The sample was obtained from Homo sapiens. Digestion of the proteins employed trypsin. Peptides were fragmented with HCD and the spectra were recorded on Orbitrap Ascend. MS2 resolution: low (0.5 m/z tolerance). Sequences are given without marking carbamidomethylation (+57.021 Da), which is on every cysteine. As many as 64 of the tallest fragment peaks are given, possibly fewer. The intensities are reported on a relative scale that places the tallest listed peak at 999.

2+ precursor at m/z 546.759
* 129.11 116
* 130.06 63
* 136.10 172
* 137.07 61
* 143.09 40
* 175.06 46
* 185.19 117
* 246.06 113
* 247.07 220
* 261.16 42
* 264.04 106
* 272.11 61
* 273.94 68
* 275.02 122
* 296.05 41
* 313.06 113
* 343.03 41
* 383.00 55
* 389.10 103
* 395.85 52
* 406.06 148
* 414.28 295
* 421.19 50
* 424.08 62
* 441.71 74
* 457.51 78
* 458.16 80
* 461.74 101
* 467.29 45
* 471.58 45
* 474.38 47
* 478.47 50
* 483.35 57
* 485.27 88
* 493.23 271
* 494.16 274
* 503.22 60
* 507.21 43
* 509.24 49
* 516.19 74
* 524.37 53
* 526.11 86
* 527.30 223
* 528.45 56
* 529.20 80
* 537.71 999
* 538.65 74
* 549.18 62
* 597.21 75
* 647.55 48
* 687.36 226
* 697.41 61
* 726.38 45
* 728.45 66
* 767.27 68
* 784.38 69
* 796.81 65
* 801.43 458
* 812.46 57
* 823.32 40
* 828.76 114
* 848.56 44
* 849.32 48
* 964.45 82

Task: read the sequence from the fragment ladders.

With a charge of 2+, the precursor at m/z 546.759 amounts to 1091.503 Da as a neutral molecule.

For the y series, read from the C-terminus and start from water plus a proton (19.018):
y ion 185.19: +166.17 = a gap that this step does not resolve
y ion 313.06: +127.87 = K/Q
y ion 414.28: +101.22 = T
y ion 527.30: +113.02 = L/I
y ion 687.36: +160.06 = C(+57.02)
y ion 801.43: +114.07 = N
y ion 964.45: +163.02 = Y
What remains between the final y ion and the whole peptide (MH+)? 128.06 = K/Q

These singly charged ions give only part of the sequence: (K/Q)YNCLT(K/Q)<gap 166.17>. Leu and Ile weigh the same, so both are written L.

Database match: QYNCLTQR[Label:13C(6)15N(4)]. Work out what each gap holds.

The gap of 166.17 is R[Label:13C(6)15N(4)], calculated 166.109.
The peptide's calculated mass is 1091.506 Da.

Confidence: secure
Marked peaks:
  136.10 immonium Y
  185.19 y1
  264.04 a2
  275.02 b2-NH3
  313.06 y2
  389.10 b3-NH3
  406.06 b3
  414.28 y3
  509.24 y4-H2O
  527.30 y4
  528.45 y4 M+1
  537.71 prec-H2O²⁺
  549.18 b4-NH3
  687.36 y5
  784.38 y6-NH3
  801.43 y6
  964.45 y7